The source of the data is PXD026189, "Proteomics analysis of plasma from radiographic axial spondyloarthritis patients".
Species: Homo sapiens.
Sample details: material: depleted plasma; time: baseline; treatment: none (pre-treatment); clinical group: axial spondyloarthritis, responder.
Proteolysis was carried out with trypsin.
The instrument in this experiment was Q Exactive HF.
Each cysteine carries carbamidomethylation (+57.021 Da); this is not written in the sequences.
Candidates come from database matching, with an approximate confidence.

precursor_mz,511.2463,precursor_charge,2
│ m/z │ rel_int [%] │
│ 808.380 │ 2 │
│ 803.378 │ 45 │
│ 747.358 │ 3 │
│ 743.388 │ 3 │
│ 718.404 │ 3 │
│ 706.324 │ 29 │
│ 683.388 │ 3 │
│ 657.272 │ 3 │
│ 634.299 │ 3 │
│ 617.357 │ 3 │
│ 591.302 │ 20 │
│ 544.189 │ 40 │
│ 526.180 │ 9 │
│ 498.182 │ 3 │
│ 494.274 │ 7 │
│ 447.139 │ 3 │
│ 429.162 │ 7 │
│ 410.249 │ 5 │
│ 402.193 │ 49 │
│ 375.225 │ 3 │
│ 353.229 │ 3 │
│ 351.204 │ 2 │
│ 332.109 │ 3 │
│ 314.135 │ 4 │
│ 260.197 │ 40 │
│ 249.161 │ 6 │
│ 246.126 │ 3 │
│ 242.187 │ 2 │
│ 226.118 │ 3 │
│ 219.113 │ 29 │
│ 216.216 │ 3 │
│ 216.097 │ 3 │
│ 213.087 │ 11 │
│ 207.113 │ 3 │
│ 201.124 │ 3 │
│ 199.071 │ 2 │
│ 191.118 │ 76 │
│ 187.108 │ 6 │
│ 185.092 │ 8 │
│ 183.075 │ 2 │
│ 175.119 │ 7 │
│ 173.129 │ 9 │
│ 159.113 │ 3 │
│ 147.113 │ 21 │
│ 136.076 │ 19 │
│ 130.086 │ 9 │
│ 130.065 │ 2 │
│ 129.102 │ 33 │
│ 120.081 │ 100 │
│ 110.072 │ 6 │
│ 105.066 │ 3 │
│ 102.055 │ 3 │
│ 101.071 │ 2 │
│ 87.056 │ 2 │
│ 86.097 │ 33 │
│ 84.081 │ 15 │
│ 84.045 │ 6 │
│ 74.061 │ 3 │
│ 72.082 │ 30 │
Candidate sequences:
  FAPDTDDLK (confident)
Mods: none
Formula: C45H68N10O17
Theoretical neutral mass: 1020.4764 Da
Share of listed intensity explained: 77%
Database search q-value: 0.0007
Source protein: Complement C3 (C3, P01024)
Residues: 1411-1419
Cleavage: one end was not made by the enzyme
Residues whose order the peaks leave open: F1-A2, T5-D6
Annotated peaks: 147.113: y1, 260.197: y2, 375.225: y3, 591.302: y5, 706.324: y6, 803.378: y7, 402.193: y7^2, 219.113: b2, 129.102: y1-H2O, 130.086: y1-NH3, 242.187: y2-H2O, 191.118: a2, 185.092: internal PD-CO, 213.087: internal PD, 314.135: internal PDT, 332.109: internal DTD, 429.162: internal PDTD, 447.139: internal DTDD, 544.189: internal PDTDD, 657.272: internal PDTDDL, 74.061: imm T, 84.081: imm K-NH3, 86.097: imm L/I, 120.081: imm F